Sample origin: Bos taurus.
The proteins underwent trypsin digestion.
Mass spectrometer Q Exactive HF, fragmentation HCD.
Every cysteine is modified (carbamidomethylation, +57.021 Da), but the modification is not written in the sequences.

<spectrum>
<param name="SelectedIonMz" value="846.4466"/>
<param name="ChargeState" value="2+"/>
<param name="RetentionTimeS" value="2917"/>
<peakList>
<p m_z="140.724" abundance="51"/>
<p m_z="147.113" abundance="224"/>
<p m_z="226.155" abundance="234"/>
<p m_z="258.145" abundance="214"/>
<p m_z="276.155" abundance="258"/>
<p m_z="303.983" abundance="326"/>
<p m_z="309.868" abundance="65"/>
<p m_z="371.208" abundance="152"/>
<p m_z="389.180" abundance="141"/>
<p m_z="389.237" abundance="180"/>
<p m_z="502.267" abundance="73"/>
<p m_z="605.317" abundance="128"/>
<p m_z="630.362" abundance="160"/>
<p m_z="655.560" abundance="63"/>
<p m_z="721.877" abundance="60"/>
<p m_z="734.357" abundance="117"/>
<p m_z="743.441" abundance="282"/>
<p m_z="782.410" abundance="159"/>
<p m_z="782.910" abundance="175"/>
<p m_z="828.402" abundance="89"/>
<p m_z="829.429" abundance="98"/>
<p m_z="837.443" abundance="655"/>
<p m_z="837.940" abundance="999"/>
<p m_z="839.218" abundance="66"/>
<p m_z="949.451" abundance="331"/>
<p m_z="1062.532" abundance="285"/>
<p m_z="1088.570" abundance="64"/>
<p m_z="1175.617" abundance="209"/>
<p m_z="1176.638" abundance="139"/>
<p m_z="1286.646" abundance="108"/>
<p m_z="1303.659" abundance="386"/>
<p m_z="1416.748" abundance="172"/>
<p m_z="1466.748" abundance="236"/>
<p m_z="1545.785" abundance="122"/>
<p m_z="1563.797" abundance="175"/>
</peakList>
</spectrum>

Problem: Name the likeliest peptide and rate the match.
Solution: KPYQLISQESEIEK
Estimated probability: 99%

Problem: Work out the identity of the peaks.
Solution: 147.113: y1; 226.155: b2; 258.145: y2-H2O; 276.155: y2; 371.208: b3-H2O; 389.180: internal PYQ; 389.237: y3; 502.267: internal PYQL; 605.317: y5; 630.362: b5; 734.357: y6; 743.441: b6; 782.410: y13^2+; 782.910: y13^2+ M+1; 837.443: precursor-H2O^2+; 837.940: precursor-NH3^2+; 949.451: y8; 1062.532: y9; 1175.617: y10; 1286.646: b11-NH3; 1303.659: b11; 1416.748: b12; 1466.748: y12; 1545.785: b13; 1563.797: y13

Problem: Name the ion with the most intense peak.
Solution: The ion precursor-NH3^2+ gives the peak at m/z 837.940; it corresponds to the whole peptide after loss of ammonia.

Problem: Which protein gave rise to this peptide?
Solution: Excitatory amino acid transporter 1 (SLC1A3, P46411), residues 521 to 534.